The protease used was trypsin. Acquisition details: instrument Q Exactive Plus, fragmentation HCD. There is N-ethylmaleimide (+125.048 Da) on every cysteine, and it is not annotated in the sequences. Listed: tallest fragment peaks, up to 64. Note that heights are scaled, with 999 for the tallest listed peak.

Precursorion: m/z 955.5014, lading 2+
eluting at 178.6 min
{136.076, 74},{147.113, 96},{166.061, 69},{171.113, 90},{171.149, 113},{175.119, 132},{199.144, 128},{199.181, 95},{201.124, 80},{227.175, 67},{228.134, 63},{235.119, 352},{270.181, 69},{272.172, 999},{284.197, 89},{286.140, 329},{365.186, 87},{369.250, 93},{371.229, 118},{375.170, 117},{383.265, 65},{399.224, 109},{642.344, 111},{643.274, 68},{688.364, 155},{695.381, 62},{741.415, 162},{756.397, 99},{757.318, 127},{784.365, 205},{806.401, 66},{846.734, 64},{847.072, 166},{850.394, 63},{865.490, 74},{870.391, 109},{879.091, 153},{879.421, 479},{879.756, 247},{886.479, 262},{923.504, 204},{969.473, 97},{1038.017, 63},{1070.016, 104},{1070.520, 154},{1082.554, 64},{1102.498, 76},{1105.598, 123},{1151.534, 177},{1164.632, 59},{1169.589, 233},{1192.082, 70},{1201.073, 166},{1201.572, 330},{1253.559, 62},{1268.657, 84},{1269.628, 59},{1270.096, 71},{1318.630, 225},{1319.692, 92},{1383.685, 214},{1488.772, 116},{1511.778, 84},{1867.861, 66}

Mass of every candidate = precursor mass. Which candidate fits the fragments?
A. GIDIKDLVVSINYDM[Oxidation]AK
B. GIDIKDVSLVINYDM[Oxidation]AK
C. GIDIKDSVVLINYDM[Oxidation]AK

Answer: B
Match counts for b and y ions: 13 for A, 16 for B and 14 for C.

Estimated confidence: confident, 99%
Ions assigned:
m/z 136.076: imm(Y)
m/z 147.113: y1
m/z 171.113: b2
m/z 201.124: y2-NH3
m/z 286.140: b3
m/z 365.186: y3
m/z 371.229: a4
m/z 399.224: b4
m/z 642.344: b6
m/z 643.274: y5
m/z 741.415: b7
m/z 756.397: y13++
m/z 757.318: y6
m/z 806.401: y7-CH4SO
m/z 923.504: precursor-CH4SO++
m/z 969.473: y8
m/z 1082.554: y9
m/z 1169.589: y10
m/z 1268.657: y11
m/z 1319.692: y12-CH4SO
m/z 1383.685: y12
m/z 1511.778: y13